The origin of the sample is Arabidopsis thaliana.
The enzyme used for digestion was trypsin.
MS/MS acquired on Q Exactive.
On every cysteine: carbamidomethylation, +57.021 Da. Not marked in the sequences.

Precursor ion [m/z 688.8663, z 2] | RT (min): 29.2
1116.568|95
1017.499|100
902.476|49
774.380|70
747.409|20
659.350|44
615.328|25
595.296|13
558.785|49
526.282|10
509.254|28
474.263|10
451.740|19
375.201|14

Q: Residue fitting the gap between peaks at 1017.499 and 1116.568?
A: gap=99.069; residue=valine (V); residue mass=99.068

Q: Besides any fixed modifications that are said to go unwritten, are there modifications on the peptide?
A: No modification to report.

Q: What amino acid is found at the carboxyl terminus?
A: R, that is, arginine.

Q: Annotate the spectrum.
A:
659.350  y6
774.380  y7 +D
902.476  y8 +K
451.740  y8^2
1017.499  y9 +D
509.254  y9^2
1116.568  y10 +V
558.785  y10^2
615.328  y11^2 +L

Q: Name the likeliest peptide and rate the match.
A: FLVDKDGNVVDR
Assignment confidence: 99%

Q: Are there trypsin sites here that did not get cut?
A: 1 (after K5).

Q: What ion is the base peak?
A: m/z: 1017.499 | Ion: y9 | Description: the last 9 residues (DKDGNVVDR), charge 1+